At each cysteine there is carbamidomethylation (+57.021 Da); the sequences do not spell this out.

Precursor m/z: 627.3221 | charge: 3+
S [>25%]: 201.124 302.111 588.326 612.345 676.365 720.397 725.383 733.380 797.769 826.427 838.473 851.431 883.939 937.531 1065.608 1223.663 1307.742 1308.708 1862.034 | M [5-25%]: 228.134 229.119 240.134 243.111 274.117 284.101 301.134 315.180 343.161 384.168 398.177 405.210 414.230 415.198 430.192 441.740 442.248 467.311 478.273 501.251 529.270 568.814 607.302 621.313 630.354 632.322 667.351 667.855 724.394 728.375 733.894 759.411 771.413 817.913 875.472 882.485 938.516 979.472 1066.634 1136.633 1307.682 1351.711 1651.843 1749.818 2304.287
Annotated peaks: 588.326 is y(4); 725.383 is y(5) +H; 838.473 is y(6) +L; 937.531 is y(7) +V; 1136.633 is y(9) +AQ; 568.814 is y(9)^2+; 1223.663 is y(10) +S; 1351.711 is y(11) +Q; 676.365 is y(11)^2+; 733.380 is y(12)^2+ +N; 1651.843 is y(13) +W; 826.427 is y(13)^2+; 883.939 is y(14)^2+ +D; 229.119 is b(2) +ID; 415.198 is b(3) +W; 667.855 is y(11)-NH3^2+; 817.913 is y(13)-NH3^2+; 201.124 is a(2); 621.313 is precursor-H2O^3+; 228.134 is int(QV); 243.111 is int(NQ); 274.117 is int(DW-CO); 302.111 is int(DW)
Call: IDWNQSAQVLHNWIR (confidence 99%)
Modified residues: none
Calculated monoisotopic mass: 1878.9489 Da
Mass error: -2.4 ppm
Intensity explained: 52%
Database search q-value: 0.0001
Measured neutral mass: 1878.944 Da
Residues whose order the peaks leave open: A7-Q8, N12-R15

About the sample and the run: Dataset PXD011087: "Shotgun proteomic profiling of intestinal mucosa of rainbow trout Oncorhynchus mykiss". organism=Oncorhynchus mykiss. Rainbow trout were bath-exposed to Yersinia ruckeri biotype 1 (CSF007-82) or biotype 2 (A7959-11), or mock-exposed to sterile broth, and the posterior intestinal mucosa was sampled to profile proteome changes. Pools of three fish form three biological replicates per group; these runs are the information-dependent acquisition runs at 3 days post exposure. Experimental condition: material: posterior intestinal mucosa; treatment: mock exposure (sterile tryptic soya broth); time: 3 days post exposure; extract: FASP tryptic digest. Protease for the digest: trypsin. Spectra from TripleTOF 5600.